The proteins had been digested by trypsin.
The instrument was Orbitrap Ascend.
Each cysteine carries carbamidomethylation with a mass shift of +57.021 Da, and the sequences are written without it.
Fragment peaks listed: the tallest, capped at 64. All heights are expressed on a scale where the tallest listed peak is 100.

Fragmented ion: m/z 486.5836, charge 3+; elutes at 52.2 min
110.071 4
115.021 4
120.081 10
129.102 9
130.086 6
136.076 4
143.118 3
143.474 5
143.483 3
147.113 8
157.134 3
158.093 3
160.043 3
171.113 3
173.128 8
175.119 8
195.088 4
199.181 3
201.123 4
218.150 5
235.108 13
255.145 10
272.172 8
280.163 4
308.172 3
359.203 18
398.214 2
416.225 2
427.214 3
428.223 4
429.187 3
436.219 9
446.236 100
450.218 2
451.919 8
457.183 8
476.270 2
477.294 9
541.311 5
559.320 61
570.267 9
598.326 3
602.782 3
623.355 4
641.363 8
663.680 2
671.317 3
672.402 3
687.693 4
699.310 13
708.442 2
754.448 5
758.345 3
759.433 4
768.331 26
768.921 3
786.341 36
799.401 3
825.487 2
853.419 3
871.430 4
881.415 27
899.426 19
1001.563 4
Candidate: DFGHLESILSSPR
Estimated confidence: very strong
Other contenders: none
PTMs: none | Molecular formula: C64H100N18O21 | Precursor error: -1.4 ppm | Explained intensity: 76% | Observed mass: 1456.729 Da | Residues whose order the peaks leave open: D1-F2, G3-H4
Peak labels: 446.236 (y4), 559.320 (y5), 786.341 (b7), 881.415 (b8-H2O), 768.331 (b7-H2O), 899.426 (b8), 359.203 (y3), 699.310 (b6), 235.108 (a2), 255.145 (y2-NH3), 120.081 (imm F), 570.267 (b5), 175.119 (y1), 272.172 (y2), 173.128 (int(SI-CO)), 457.183 (b4), 541.311 (y5-H2O), 280.163 (y5++), 110.071 (imm H), 871.430 (a8), 201.123 (int(SI)), 195.088 (int(GH)), 759.433 (y7), 1001.563 (y9), 428.223 (y4-H2O), 429.187 (a4), 671.317 (a6), 758.345 (a7), 598.326 (y11++), 308.172 (int(GHL)), 158.093 (y1-NH3), 672.402 (y6), 450.218 (b8++)